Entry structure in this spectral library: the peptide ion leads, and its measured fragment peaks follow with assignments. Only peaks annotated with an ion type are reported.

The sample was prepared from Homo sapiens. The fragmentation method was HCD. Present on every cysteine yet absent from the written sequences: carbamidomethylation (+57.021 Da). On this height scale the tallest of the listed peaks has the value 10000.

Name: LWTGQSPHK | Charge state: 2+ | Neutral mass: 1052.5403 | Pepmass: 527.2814
110.072(1512) <imm. H>
129.103(1392) <y1-H2O>
130.087(591) <y1-NH3>
141.067(159) <int TG-H2O>
147.114(1362) <y1>
159.079(184) <int TG>
159.092(1987) <imm. W>
185.093(158) <int SP>
207.127(248) <int PH-CO>
226.121(166) <y4-NH3++>
235.121(1109) <int PH>
266.161(400) <y2-H2O>
272.177(4719) <a2>
284.173(1375) <y2>
288.136(137) <int WT>
300.172(3115) <b2>
363.215(538) <y3-H2O>
368.691(717) <y7-H2O++>
377.698(173) <y7++>
381.226(2603) <y3>
462.225(871) <y8-NH3++>
468.262(783) <y4>
470.736(417) <y8++>
518.274(492) <precursor-H2O++>
578.309(150) <y5-H2O>
596.317(150) <y5>
635.335(135) <y6-H2O>
653.340(2998) <y6>
754.388(10000) <y7>
922.466(169) <y8-H2O>
940.470(763) <y8>
END
ID confidence: firm